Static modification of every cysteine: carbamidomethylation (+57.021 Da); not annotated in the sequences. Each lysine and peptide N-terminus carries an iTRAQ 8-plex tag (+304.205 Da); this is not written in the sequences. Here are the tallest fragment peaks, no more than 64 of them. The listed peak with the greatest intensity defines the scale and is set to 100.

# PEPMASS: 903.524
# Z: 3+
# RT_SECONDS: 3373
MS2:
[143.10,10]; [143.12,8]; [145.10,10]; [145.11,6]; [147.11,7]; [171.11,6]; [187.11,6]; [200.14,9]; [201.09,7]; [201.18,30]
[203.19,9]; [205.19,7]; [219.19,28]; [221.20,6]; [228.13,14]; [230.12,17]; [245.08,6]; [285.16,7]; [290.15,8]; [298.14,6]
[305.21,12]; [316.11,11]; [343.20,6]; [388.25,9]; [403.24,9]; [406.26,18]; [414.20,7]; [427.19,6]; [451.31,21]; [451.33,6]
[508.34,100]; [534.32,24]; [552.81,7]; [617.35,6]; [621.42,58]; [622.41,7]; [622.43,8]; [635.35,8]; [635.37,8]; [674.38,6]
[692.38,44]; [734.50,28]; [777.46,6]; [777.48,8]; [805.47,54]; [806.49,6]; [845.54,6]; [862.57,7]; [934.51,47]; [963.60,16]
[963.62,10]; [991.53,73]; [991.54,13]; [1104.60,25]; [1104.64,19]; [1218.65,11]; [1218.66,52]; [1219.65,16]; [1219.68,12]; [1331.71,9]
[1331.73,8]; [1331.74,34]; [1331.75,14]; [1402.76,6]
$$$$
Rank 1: TQTGIEGLNIAEDVTQLIGK (prob. 0.99)
Formula: C104[13C]14H202N30[15N]2O39 | Species: Arachis hypogaea | Order taken from the database: E12-V14
What each peak is:
508.34 → y2
621.42 → y3
805.47 → b5
1218.66 → b9
934.51 → b6
692.38 → b4
734.50 → y4
534.32 → b2
451.31 → y1
1104.64 → b8
406.26 → b1
230.12 → internal QT
1331.75 → b10
228.13 → internal LN
991.54 → b7
305.21 → whole tag
316.11 → internal AED
963.62 → y6
200.14 → internal LN-CO
143.12 → internal GI-CO
777.48 → a5
635.37 → b3
285.16 → internal GLN
862.57 → y5
201.09 → internal AE
414.20 → internal EGLN
171.11 → internal GI
1402.76 → b11
674.38 → b4-H2O
617.35 → b3-H2O
245.08 → internal ED
845.54 → y5-NH3

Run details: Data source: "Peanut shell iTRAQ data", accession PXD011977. Sample: Arachis hypogaea. Sample conditions: run type: fraction series; material: shell; extract: high-pH reversed-phase peptide fraction; itraq channels: mixed treatment conditions. Digestion enzyme: trypsin. Note that the instrument was TripleTOF 5600.